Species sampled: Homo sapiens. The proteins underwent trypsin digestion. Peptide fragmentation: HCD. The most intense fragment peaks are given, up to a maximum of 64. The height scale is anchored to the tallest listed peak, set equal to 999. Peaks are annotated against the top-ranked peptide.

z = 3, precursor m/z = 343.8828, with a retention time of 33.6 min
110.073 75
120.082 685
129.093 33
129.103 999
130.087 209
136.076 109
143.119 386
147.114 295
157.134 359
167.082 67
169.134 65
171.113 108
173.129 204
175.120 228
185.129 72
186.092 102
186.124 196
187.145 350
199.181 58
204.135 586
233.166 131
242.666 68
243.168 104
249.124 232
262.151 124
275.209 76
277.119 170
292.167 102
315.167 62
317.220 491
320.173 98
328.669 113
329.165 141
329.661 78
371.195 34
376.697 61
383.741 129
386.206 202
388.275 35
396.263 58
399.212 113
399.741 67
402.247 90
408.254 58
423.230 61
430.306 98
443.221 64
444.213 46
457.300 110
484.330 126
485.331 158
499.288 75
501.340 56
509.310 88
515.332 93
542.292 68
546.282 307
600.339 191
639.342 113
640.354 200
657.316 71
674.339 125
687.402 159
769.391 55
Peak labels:
y1-H2O 129.10
y2 204.14
y3 317.22
a2 187.15
y1 147.11
y1-NH3 130.09
int(KADA) 386.21
y2-H2O 186.12
b6 600.34
y7 687.40
y4 430.31
y8-NH3²⁺ 399.74
int(KAD) 315.17
y8²⁺ 408.25
b4-H2O 396.26
y5 501.34
int(ADAL) 371.20
Assignment: TLKADALLGK 99%
Modifications: none; Molecular formula: C46H84N12O14; Calculated mass: 1028.6230 Da; Error: +3.5 ppm; Matched intensity: 40%; From protein: NEDD4-like E3 ubiquitin-protein ligase WWP1 (WWP1, Q9H0M0); Location: 87-96; Order not shown by the fragments: T1-L2, A4-D5